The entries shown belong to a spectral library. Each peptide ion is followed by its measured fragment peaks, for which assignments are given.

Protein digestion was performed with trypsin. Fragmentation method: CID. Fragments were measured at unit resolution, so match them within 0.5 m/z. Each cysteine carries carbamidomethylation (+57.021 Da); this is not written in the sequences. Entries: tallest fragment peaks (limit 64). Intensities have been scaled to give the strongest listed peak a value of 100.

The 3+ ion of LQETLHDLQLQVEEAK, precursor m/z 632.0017
596.82 ... 100 b10²⁺
827.05 ... 77 y14²⁺
620.42 ... 38
622.50 ... 34
623.36 ... 31
873.47 ... 30
605.73 ... 26
611.83 ... 23
614.10 ... 23
614.98 ... 23
575.30 ... 21 y5
549.35 ... 20
794.39 ... 19
539.97 ... 18 b9²⁺
703.36 ... 17 y6
469.26 ... 16
874.38 ... 16
818.61 ... 16
607.89 ... 13
834.47 ... 13
816.46 ... 12 y7
720.33 ... 12
660.56 ... 12 b11²⁺
588.08 ... 11
596.15 ... 10
721.34 ... 10
476.19 ... 10 y4
762.68 ... 10 y13²⁺
606.50 ... 10
795.31 ... 9
616.06 ... 9
390.08 ... 9
277.06 ... 9
817.62 ... 9
540.90 ... 9
590.39 ... 9
621.41 ... 9
828.01 ... 9
715.53 ... 8
672.45 ... 8
950.46 ... 8 b8
838.60 ... 8
875.18 ... 8
589.30 ... 8
531.37 ... 8
591.24 ... 8
532.27 ... 8
604.36 ... 8
714.40 ... 7
572.17 ... 7
619.39 ... 7
526.08 ... 7
601.82 ... 7
612.99 ... 7
944.46 ... 7 y8
598.95 ... 7
710.14 ... 7 b12²⁺
951.45 ... 7
600.25 ... 7
502.42 ... 7
840.62 ... 7
550.48 ... 6
609.03 ... 6
541.91 ... 6
Assignment confidence: 99%